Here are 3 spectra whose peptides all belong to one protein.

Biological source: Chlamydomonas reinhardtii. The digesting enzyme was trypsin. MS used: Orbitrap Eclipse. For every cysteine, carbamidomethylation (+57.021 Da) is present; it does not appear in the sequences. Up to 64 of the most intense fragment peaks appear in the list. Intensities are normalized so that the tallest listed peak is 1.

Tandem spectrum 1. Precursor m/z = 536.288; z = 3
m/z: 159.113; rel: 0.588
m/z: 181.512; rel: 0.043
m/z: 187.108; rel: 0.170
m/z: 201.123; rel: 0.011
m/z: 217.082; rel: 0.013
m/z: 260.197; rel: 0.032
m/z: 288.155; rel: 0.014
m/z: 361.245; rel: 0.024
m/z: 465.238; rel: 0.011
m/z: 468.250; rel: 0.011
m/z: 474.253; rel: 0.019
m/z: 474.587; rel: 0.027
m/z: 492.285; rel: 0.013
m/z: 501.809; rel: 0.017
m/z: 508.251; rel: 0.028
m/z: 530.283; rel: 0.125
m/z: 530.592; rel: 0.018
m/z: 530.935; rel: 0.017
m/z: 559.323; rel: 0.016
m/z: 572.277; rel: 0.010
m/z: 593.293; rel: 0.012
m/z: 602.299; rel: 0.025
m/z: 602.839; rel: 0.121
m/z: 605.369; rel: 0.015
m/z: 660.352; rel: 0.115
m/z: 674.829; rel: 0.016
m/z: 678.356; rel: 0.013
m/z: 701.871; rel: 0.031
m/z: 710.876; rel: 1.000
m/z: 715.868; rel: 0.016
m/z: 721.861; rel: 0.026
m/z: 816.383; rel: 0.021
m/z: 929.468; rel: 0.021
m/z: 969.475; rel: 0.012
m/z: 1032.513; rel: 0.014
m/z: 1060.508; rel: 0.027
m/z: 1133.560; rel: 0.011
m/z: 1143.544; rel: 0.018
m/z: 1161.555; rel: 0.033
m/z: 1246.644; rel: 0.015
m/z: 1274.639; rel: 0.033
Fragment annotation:
- 159.11: a2+
- 187.11: b2+
- 201.12: int(VT)
- 217.08: int(TD)
- 260.20: y2+
- 288.16: b3+
- 361.25: y3+
- 474.25: y12+++
- 474.59: y12+++ iso1
- 492.29: y4+
- 501.81: y8++
- 530.28: p-H2O+++
- 559.32: y9++
- 602.84: y10++
- 605.37: y5+
- 660.35: y11++
- 701.87: y12-H2O++
- 710.88: y12++
Proposed peptide: SVTDSDRIQLMTLK
P(correct): 0.99

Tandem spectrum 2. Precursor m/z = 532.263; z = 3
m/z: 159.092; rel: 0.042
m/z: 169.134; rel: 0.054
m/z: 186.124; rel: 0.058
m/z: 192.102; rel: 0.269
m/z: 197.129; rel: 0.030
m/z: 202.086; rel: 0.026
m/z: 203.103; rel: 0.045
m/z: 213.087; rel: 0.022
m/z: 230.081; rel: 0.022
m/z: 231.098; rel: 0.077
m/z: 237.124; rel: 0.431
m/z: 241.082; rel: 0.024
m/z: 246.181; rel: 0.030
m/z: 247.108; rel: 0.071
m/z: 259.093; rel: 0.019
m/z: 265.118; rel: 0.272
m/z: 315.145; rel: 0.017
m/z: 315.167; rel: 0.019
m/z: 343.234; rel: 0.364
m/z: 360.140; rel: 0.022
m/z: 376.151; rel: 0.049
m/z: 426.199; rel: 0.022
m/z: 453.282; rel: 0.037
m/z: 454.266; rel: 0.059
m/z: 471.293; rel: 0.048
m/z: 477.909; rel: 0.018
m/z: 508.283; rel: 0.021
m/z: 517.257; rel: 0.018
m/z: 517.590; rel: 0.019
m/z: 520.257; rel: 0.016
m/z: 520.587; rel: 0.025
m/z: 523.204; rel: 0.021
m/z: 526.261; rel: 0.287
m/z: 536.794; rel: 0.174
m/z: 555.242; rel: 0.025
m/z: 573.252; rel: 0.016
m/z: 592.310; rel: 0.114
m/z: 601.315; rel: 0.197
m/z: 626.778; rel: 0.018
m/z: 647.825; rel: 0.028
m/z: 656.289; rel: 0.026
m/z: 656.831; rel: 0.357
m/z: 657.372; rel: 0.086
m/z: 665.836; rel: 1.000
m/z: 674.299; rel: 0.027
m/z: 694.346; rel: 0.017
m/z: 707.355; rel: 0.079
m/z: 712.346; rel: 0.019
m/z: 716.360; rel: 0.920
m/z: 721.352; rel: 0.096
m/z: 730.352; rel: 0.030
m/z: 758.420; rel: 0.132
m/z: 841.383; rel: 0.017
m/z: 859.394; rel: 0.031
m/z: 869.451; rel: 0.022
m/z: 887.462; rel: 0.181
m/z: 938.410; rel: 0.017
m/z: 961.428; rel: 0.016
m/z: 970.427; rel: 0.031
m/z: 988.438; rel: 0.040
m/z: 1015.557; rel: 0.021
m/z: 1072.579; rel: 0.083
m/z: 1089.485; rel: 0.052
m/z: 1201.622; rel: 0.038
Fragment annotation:
- 159.09: imm(W)
- 169.13: int(PV-CO)
- 186.12: int(GK)
- 197.13: int(PV)
- 203.10: int(TE-CO)
- 213.09: int(TE-H2O)
- 231.10: int(TE)
- 237.12: a2+
- 241.08: int(EE-H2O)
- 246.18: y2+
- 247.11: b2-H2O+
- 259.09: int(EE)
- 265.12: b2+
- 315.15: int(WQ)
- 315.17: int(EGK)
- 343.23: y3+
- 360.14: int(TEE)
- 376.15: b3-H2O+
- 453.28: y4-H2O+
- 454.27: y4-NH3+
- 471.29: y4+
- 477.91: y12+++
- 508.28: y8++
- 523.20: b4+
- 526.26: p-H2O+++
- 536.79: y9++
- 592.31: y10-H2O++
- 601.32: y10++
- 626.78: b10++
- 656.83: y11-H2O++
- 657.37: y5+
- 665.84: y11++
- 707.36: y12-H2O++
- 716.36: y12++
- 758.42: y6+
- 869.45: y7-H2O+
- 887.46: y7+
- 938.41: b8+
- 1015.56: y8+
- 1072.58: y9+
- 1201.62: y10+
Proposed peptide: YTEEGKETWQPVK
P(correct): 0.99

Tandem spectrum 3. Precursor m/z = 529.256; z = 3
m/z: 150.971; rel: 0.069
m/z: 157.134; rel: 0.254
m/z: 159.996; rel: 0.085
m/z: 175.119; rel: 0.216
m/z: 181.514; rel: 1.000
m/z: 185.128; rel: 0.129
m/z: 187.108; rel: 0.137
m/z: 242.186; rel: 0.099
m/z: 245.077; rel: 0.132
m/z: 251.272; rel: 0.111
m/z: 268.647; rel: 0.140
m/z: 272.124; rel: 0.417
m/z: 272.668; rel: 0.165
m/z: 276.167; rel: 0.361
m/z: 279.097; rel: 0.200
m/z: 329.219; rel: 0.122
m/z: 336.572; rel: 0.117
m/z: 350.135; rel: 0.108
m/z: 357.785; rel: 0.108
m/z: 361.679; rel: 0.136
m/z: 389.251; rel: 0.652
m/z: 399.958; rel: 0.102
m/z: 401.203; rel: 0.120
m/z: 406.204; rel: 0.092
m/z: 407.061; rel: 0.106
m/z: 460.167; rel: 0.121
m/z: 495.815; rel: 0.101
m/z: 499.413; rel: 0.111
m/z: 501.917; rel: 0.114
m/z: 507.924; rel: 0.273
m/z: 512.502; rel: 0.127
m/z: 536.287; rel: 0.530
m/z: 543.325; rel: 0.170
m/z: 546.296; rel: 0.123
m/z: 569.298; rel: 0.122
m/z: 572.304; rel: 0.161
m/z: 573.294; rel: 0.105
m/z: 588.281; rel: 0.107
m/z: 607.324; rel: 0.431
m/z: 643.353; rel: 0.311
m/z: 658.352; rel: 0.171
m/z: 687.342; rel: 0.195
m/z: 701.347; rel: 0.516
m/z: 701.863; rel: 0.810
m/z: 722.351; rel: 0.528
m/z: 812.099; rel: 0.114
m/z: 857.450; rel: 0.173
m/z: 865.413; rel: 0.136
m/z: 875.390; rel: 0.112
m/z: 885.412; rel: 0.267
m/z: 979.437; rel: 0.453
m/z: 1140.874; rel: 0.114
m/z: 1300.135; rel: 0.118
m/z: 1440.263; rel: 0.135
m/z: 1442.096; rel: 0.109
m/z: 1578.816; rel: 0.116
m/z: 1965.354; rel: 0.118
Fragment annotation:
- 175.12: y1+
- 242.19: b2+
- 268.65: y4++
- 276.17: y2+
- 329.22: b3+
- 350.14: int(YDA)
- 361.68: y6++
- 389.25: y3+
- 460.17: int(SQDE)
- 507.92: p-CH4SO+++
- 536.29: y4+
- 543.33: y5-CH4SO+
- 572.30: b5+
- 607.32: y5+
- 658.35: y6-CH4SO+
- 701.35: b6+
- 722.35: y6+
- 885.41: y7+
- 979.44: b8+
Proposed peptide: KISQDEYDAM(ox)ITR
P(correct): 0.99

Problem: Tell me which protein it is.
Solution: Uncharacterized protein (CHLRE_10g450450v5, A0A2K3DB52).

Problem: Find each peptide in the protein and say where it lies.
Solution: KISQDEYDAMITR (435-447), SVTDSDRIQLMTLK (455-468), YTEEGKETWQPVK (469-481).

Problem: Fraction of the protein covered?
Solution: 40 of 524 residues, which is 8%.